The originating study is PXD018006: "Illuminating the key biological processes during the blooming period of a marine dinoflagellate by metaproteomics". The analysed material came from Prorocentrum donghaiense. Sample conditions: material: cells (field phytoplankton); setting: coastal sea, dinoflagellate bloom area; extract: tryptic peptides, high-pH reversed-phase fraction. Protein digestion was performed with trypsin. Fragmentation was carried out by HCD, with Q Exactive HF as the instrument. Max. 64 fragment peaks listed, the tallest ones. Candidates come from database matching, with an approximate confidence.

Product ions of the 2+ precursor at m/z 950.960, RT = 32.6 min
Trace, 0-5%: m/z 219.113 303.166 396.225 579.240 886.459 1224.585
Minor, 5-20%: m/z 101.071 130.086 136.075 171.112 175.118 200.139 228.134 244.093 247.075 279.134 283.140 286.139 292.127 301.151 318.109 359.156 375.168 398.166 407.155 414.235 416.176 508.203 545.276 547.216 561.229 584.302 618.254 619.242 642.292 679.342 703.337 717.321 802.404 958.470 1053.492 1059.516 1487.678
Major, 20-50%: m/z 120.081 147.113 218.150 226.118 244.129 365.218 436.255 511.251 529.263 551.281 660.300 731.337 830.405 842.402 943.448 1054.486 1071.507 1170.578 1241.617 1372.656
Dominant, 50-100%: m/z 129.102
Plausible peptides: unassigned